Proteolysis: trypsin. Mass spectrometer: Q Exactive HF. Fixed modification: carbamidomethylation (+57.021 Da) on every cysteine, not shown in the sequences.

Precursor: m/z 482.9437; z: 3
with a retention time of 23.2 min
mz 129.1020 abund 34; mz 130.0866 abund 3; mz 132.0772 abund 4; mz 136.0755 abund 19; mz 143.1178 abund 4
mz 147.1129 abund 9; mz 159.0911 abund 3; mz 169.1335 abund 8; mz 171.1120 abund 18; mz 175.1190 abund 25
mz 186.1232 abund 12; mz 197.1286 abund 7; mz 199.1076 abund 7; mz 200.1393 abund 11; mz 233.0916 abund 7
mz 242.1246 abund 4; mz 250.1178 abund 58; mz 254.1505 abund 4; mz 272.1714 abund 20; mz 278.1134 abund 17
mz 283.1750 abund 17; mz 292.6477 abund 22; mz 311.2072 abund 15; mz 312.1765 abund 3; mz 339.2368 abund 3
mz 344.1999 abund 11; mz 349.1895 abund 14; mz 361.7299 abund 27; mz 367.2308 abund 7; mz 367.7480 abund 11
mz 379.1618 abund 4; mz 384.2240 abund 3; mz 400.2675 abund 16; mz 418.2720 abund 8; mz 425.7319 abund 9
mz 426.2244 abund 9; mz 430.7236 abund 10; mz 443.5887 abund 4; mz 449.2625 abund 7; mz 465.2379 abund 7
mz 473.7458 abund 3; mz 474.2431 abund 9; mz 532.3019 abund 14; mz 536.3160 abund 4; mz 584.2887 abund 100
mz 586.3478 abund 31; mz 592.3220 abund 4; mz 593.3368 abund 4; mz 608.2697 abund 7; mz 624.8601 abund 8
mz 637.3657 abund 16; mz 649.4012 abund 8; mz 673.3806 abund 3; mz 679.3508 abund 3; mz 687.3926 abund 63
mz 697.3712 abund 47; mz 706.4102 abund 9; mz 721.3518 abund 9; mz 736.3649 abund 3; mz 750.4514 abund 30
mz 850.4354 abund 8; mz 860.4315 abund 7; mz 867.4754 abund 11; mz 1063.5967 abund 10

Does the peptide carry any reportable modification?
None.

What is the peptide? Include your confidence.
TPGKPVGILTGNHR (confidence 99%)

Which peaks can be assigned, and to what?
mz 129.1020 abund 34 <none>; mz 130.0866 abund 3 <none>; mz 132.0772 abund 4 <none>; mz 136.0755 abund 19 <none>; mz 143.1178 abund 4 <none>
mz 147.1129 abund 9 <none>; mz 159.0911 abund 3 <none>; mz 169.1335 abund 8 <int(PV-CO)>; mz 171.1120 abund 18 <a2>; mz 175.1190 abund 25 <y1>
mz 186.1232 abund 12 <int(GK)>; mz 197.1286 abund 7 <int(PV)>; mz 199.1076 abund 7 <b2>; mz 200.1393 abund 11 <none>; mz 233.0916 abund 7 <none>
mz 242.1246 abund 4 <y4++>; mz 250.1178 abund 58 <none>; mz 254.1505 abund 4 <int(PVG)>; mz 272.1714 abund 20 <none>; mz 278.1134 abund 17 <none>
mz 283.1750 abund 17 <int(PGK)>; mz 292.6477 abund 22 <y5++>; mz 311.2072 abund 15 <none>; mz 312.1765 abund 3 <y2>; mz 339.2368 abund 3 <none>
mz 344.1999 abund 11 <none>; mz 349.1895 abund 14 <y6++>; mz 361.7299 abund 27 <none>; mz 367.2308 abund 7 <int(PVGI)>; mz 367.7480 abund 11 <none>
mz 379.1618 abund 4 <none>; mz 384.2240 abund 3 <b4>; mz 400.2675 abund 16 <none>; mz 418.2720 abund 8 <none>; mz 425.7319 abund 9 <y8-NH3++>
mz 426.2244 abund 9 <y3>; mz 430.7236 abund 10 <none>; mz 443.5887 abund 4 <none>; mz 449.2625 abund 7 <y13+++>; mz 465.2379 abund 7 <none>
mz 473.7458 abund 3 <none>; mz 474.2431 abund 9 <none>; mz 532.3019 abund 14 <y10++>; mz 536.3160 abund 4 <int(PGKPVG)>; mz 584.2887 abund 100 <y5>
mz 586.3478 abund 31 <none>; mz 592.3220 abund 4 <none>; mz 593.3368 abund 4 <none>; mz 608.2697 abund 7 <none>; mz 624.8601 abund 8 <y12++>
mz 637.3657 abund 16 <b7>; mz 649.4012 abund 8 <none>; mz 673.3806 abund 3 <y13++>; mz 679.3508 abund 3 <none>; mz 687.3926 abund 63 <none>
mz 697.3712 abund 47 <y6>; mz 706.4102 abund 9 <none>; mz 721.3518 abund 9 <none>; mz 736.3649 abund 3 <none>; mz 750.4514 abund 30 <b8>
mz 850.4354 abund 8 <none>; mz 860.4315 abund 7 <none>; mz 867.4754 abund 11 <y8>; mz 1063.5967 abund 10 <y10>